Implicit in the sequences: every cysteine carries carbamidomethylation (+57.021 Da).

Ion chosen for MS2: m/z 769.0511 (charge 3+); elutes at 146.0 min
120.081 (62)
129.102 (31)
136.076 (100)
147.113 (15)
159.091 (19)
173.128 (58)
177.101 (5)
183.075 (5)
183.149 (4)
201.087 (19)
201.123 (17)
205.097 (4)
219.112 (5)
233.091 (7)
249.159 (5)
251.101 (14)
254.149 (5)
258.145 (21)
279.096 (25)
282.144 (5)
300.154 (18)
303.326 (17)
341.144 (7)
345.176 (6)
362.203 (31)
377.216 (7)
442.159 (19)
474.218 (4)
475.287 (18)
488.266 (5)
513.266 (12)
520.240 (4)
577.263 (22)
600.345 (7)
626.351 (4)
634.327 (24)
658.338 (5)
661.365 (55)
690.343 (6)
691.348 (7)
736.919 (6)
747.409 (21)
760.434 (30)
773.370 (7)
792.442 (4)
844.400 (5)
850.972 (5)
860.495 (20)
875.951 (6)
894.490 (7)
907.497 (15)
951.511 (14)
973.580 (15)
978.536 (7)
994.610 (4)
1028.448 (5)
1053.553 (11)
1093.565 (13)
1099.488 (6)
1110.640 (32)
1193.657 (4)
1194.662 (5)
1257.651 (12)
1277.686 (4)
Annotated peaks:
- 147.113: y1
- 362.203: y3
- 475.287: y4
- 661.365: y5
- 760.434: y6
- 907.497: y7
- 978.536: y8
- 1093.565: y9
- 1277.686: y11
- 875.951: y15²⁺
- 279.096: b2
- 442.159: b3
- 1028.448: b8
- 1099.488: b9
- 129.102: y1-H2O
- 258.145: y2-NH3
- 345.176: y3-NH3
- 251.101: a2
- 173.128: internal LS-CO
- 201.123: internal LS
- 219.112: internal AF
- 474.218: internal TDKE
- 120.081: F immonium
- 136.076: Y immonium
- 159.091: W immonium
Likeliest peptide: YDYITDKEALDAFVWLSQK (confidence 99%)
Modified residues: none | Formula: C108H157N23O33 | Mass error: +0.0 ppm | Explained intensity: 61% | From protein: Tryptophan synthase beta chain (trpB, B9L9L1) | Position in protein: 331-349 | Measured neutral mass: 2304.131 Da
Looks chimeric with: EAVFPFNKLPGADLILGPEM(ox)K (3+, m/z 768.08): b2 201.087, b3 300.154, y4 520.240, y5 577.263, y6 690.343, b6 691.348

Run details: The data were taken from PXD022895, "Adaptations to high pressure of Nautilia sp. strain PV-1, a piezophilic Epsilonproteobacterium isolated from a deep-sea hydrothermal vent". Species: Nautilia sp. PV-1. Experimental condition: strain: PV-1; material: cells; genome: NZ_CP026530. The proteins were cleaved with trypsin. The measurements were made on Q Exactive HF.